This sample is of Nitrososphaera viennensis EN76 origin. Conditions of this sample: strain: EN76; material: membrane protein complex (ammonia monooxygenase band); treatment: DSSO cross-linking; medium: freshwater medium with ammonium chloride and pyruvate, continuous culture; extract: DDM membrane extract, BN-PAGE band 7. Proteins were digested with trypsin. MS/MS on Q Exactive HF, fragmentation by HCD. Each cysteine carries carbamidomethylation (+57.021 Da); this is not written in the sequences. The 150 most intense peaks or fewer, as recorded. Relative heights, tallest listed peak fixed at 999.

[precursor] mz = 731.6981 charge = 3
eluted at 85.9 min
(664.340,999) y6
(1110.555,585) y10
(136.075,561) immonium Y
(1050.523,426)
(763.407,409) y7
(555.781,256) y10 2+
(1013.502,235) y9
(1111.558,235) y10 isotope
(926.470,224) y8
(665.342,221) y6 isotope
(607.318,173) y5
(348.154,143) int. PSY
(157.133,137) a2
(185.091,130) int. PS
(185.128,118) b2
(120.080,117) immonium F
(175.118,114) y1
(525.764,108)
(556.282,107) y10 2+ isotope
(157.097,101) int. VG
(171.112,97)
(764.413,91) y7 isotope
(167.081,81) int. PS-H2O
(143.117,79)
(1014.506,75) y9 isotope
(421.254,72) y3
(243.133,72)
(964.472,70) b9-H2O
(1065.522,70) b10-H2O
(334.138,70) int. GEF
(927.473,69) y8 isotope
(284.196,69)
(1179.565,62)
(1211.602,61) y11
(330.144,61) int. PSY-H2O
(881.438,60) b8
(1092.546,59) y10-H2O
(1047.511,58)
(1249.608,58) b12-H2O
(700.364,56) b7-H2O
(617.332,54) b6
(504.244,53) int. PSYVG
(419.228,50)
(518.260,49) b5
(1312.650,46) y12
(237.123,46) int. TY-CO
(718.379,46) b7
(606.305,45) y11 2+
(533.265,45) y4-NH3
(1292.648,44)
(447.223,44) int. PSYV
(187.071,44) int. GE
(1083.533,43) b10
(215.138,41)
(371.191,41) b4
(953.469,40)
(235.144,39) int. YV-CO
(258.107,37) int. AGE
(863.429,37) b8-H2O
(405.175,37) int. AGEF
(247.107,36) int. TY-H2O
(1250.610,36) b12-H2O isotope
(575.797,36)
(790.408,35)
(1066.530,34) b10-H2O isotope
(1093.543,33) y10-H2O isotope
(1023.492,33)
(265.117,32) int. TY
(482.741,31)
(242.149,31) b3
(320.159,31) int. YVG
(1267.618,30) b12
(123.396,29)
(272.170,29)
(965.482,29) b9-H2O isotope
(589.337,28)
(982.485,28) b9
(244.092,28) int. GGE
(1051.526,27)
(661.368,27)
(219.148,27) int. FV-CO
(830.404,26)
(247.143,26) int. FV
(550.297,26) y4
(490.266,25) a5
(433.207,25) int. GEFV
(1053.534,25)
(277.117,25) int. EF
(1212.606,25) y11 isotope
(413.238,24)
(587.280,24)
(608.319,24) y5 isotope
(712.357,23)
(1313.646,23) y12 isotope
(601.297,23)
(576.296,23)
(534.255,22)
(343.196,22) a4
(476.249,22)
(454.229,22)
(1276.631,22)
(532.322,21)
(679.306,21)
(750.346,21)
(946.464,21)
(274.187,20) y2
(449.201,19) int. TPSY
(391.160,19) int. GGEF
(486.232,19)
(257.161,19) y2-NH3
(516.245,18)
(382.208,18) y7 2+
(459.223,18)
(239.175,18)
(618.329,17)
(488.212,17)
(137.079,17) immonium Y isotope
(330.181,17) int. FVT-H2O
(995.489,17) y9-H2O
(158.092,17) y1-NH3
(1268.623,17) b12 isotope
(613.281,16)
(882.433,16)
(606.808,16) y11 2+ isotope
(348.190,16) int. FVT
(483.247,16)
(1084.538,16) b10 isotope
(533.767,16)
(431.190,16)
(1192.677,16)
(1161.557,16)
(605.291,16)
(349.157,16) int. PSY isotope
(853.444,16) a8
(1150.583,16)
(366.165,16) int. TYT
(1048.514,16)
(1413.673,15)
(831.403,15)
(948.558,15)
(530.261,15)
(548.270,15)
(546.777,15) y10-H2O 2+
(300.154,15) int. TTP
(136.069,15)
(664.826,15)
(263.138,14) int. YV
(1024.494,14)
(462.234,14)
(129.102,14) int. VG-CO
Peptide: LAGEFVTYTTPSYVGGEFVR
How sure: 99%
Alternatives: -
Source protein: Uncharacterized protein family UPF0104 (NVIE_008300, A0A060HHK7)
Position in protein: 93-112